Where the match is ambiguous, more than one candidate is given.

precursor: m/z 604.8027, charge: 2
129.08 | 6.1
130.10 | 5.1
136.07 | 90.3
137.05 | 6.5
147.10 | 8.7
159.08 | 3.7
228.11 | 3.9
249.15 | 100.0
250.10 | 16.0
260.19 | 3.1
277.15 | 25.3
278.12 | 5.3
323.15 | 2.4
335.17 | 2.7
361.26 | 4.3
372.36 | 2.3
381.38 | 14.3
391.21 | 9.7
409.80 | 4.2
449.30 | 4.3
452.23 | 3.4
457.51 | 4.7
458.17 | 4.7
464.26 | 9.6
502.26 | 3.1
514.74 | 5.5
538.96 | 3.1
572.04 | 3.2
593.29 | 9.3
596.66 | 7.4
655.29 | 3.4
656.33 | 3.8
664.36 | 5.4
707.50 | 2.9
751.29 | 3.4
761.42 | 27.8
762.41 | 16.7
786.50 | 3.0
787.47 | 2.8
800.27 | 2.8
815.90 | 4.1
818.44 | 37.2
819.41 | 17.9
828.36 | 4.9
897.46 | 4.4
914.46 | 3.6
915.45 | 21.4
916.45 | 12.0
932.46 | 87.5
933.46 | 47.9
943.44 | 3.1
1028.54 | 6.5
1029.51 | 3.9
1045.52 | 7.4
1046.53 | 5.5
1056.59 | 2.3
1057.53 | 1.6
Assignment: YLNGPAECTIK - firm, 99%
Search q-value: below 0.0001; Protein: Protein cordon-bleu (Cobl, Q5NBX1); Organism: Mus musculus; Order taken from the database: Y1-L2
Fragment ions: y(1)-H2O (129.08) | y(1) (147.10) | a(2) (249.15) | y(2) (260.19) | b(2) (277.15) | y(3) (361.26) | y(7) 2+ (381.38) | b(3) (391.21) | y(8) 2+ (409.80) | y(4) (464.26) | y(5) (593.29) | y(6) (664.36) | y(7) (761.42) | y(7) M+1 (762.41) | y(8) (818.44) | y(8) M+1 (819.41) | y(9)-H2O (914.46) | y(9)-NH3 (915.45) | y(9)-NH3 M+1 (916.45) | y(9) (932.46) | y(9) M+1 (933.46) | y(10)-NH3 (1028.54) | y(10)-NH3 M+1 (1029.51)

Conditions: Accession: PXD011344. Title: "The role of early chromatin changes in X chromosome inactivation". Organism: Mus musculus. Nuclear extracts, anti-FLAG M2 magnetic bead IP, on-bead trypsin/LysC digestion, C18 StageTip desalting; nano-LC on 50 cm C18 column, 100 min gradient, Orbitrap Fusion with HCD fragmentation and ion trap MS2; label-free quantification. Sample details: strain: TX1072 female embryonic stem cell line or derived clone; material: embryonic stem cell nuclear extract; extract: anti-FLAG immunoprecipitation, on-bead digest. Enzyme used for proteolysis: trypsin. Precursors were fragmented using HCD; instrument: Orbitrap Fusion. Expect fragment mass errors of up to 0.5 m/z.